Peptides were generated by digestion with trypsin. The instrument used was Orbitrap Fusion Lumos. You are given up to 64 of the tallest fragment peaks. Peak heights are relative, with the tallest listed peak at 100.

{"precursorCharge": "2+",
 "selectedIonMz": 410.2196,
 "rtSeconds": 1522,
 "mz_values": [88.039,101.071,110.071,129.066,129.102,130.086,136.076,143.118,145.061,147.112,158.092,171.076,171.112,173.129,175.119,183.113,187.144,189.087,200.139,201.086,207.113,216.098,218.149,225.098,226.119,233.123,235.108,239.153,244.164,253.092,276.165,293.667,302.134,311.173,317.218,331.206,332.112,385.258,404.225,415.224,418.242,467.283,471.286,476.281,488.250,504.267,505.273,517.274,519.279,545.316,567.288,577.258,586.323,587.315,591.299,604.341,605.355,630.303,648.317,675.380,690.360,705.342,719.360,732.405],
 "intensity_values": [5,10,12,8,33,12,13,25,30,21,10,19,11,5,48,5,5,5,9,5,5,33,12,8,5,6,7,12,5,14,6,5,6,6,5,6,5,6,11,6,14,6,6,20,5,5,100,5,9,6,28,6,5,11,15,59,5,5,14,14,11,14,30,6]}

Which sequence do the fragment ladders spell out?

Precursor at m/z 410.2196 and 2+, hence neutral mass 818.425 Da.

The y series is read from the C-terminus and starts from water plus a proton (19.018):
y1 175.119: +156.101 = R
y ion 331.206: +156.087 = a mass that would fit R, or G + V
y ion 418.242: +87.036 = S
y ion 505.273: +87.031 = S
y ion 604.341: +99.068 = V
y ion 675.380: +71.039 = A
y ion 732.405: +57.025 = G
The gap from the last y ion to the whole peptide (MH+) is 87.03, which corresponds to S

Beginning at a proton (1.007), read the b ions from the N-terminus:
b2 145.061: +144.054 = a mass that would fit G + S
b3 216.098: +71.037 = A

Together the steps give SGAVSS<gap 156.087>R, with each open stretch written as its mass.

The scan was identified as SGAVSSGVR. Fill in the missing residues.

- GV: calculated 156.090, observed 156.087
Its calculated mass is 818.425 Da, and the precursor gives 818.425.

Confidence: 0.99
Interpreted peaks:
int. GA-28 101.071
int. GA 129.066
int. AV-28 143.118
b2 145.061
y1-17 158.092
int. AV 171.112
y1 175.119
b3 216.098
y6-18^2 293.667
y3 331.206
y4 418.242
y5-17 488.250
y5 505.273
y6-17 587.315
y6 604.341
y7 675.380
y8 732.405